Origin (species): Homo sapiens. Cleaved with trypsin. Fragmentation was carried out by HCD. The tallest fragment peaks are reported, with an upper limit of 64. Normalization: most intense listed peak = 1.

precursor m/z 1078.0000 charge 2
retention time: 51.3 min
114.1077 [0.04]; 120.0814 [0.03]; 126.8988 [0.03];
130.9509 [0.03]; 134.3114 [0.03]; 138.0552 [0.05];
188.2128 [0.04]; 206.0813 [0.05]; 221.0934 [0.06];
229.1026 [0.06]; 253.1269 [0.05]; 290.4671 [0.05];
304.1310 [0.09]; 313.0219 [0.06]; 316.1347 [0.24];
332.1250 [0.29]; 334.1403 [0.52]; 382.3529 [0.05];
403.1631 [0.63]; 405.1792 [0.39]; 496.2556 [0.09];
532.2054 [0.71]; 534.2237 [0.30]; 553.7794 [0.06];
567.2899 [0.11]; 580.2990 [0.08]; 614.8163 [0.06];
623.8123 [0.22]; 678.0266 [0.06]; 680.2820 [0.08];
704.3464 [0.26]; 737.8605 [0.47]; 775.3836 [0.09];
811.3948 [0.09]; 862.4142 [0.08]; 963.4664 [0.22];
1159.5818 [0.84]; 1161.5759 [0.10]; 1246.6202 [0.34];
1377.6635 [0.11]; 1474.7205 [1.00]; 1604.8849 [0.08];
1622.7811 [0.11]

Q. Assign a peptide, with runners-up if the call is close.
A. [Acetyl]-YQAEFPMSPVTSAHAGTYR
Conf.: 99%

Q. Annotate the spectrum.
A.
  1474.72 y14
  1159.58 y11
  334.14 b2
  737.86 y14^2+
  405.18 b3
  1246.62 y12
  534.22 b4
  704.35 y6
  316.13 b2-H2O
  623.81 y12^2+
  963.47 y9
  1377.66 y13
  567.29 y5
  496.26 y4
  811.39 y15^2+
  775.38 y7
  862.41 y8
  580.30 y11^2+
  614.82 y12-H2O^2+
  229.10 internal-PM
  206.08 b1
  120.08 immonium F